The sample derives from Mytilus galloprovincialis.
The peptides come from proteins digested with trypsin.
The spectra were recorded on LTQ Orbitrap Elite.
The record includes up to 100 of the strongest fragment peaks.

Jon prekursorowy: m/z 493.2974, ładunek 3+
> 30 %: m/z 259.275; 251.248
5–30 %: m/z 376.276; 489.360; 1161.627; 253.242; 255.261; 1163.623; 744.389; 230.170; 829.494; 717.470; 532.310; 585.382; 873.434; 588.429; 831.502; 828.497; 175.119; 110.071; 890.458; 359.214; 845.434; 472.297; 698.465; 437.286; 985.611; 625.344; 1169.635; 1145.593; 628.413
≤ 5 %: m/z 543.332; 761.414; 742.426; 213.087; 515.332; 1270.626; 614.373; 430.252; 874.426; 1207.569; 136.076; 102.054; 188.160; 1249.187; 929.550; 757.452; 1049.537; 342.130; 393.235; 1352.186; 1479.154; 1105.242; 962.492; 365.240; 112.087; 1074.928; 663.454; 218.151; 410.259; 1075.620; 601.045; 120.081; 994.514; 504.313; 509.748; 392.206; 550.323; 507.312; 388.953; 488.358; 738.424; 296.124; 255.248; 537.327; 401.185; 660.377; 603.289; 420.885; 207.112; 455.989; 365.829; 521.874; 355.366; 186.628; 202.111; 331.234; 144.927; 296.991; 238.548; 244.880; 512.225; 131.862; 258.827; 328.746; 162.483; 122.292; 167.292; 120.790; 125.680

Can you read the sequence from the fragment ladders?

The precursor sits at m/z 493.2974 with charge 3+, so the neutral mass is 1476.870 Da.

In the y series, reading runs from the C-terminus and begins at water plus a proton (19.018):
y1 376.276: +357.258 = K(+229.16)
y2 489.360: +113.084 = L/I
y3 588.429: +99.069 = V
y4 717.470: +129.041 = E
y6 929.550: +212.080 = maybe D + P; order not shown
Intact peptide (MH+) less the final y ion: 548.33 = maybe R + Y, after taking off the terminal +229.16; order not shown

In the b series, reading runs from the N-terminus and begins at a proton (1.007):
b1 393.235: +392.228 = Y with the terminal +229.16
b(n) 761.414: +368.179 = a stretch of undetermined residues
b(n) 890.458: +129.044 = E
From the final b ion to the full peptide (MH+, water subtracted): 569.41 = a stretch of undetermined residues

b 393.235 plus y 929.550 differs from the neutral mass plus two protons by 156.10 = R

Sequence with mass gaps: [+229.1629]-YR[212.080]EVLK[+229.1629]. L is written for L/I.

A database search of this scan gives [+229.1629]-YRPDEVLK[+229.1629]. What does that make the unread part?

Gap 212.080 -> PD (212.080)
Peptide mass: 1476.871 Da (calculated).

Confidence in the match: almost certain
Marked peaks: 102.054 [Imm-E], 112.087 [Imm-R-NH3], 136.076 [Imm-Y], 230.170 [whole tag], 342.130 [internal-PDE], 365.240 [a_1], 376.276 [y_1], 393.235 [b_1], 489.360 [y_2], 532.310 [b_2-NH3], 543.332 [y_7++], 588.429 [y_3], 717.470 [y_4], 744.389 [b_4-NH3], 761.414 [b_4], 873.434 [b_5-NH3], 890.458 [b_5], 929.550 [y_6]